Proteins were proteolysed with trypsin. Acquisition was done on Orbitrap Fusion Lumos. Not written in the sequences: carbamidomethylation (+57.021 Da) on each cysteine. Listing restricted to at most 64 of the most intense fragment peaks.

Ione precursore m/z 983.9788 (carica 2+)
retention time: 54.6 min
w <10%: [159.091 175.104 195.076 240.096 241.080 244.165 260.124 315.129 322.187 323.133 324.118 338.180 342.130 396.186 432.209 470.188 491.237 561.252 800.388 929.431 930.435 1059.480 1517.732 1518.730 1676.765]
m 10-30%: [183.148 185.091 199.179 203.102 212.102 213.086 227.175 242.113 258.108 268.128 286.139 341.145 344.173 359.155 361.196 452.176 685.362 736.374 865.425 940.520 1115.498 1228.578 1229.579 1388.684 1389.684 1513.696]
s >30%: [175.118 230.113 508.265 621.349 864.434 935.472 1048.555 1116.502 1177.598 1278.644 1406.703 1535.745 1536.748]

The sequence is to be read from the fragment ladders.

Given a precursor m/z of 983.9788 and a charge of 2+, the neutral mass equals 1965.943 Da.

y ladder as read from the C-terminus, with water plus a proton (19.018) as the base:
y1 175.118: +156.100 = R
y2 361.196: +186.078 = W
y3 508.265: +147.069 = F
y4 621.349: +113.084 = L/I
y5 736.374: +115.025 = D
y6 864.434: +128.060 = Q
y7 935.472: +71.038 = A
y8 1048.555: +113.083 = L/I
y9 1177.598: +129.043 = E
y10 1278.644: +101.046 = T
y11 1406.703: +128.059 = Q
y12 1535.745: +129.042 = tentatively E
How far from the last y ion to MH+? 431.21 = residues left unassigned

b series, N-terminal end first, starting from the mass of a proton (1.007):
b2 203.102: +202.095 = a gap consistent with A + M, or T + T
b4 432.209: +229.107 = a gap consistent with Q + T
b5 561.252: +129.043 = tentatively E

Putting the steps together: <gap 202.095><gap 229.107><gap 129.043>QTELAQDLFWR. This is not a full sequence. Leu and Ile weigh the same, so both are written L.

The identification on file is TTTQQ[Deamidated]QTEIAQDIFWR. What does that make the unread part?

TT accounts for the 202.095 gap (calc. 202.095).
TQ accounts for the 229.107 gap (calc. 229.106).
Q[Deamidated] accounts for the 129.043 gap (calc. 129.043).
The peptide's calculated mass is 1965.943 Da.

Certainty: very strong, 99%
Annotation:
935.472  y7
1278.644  y10
1048.555  y8
621.349  y4
1177.598  y9
1406.703  y11
1536.748  y12 isotope
230.113  int. TQ
1535.745  y12
175.118  y1
508.265  y3
864.434  y6
1389.684  y11-NH3
185.091  b2-H2O
736.374  y5
361.196  y2
203.102  b2
359.155  int. TQQ[Deamidated]
341.145  int. TQQ[Deamidated]-H2O
258.108  int. QQ[Deamidated]
286.139  b3-H2O
212.102  int. TQ-H2O
344.173  y2-NH3
1388.684  y11-H2O
1518.730  y12-NH3
561.252  b5
1517.732  y12-H2O
491.237  y3-NH3
159.091  immonium W
432.209  b4
315.129  int. AQD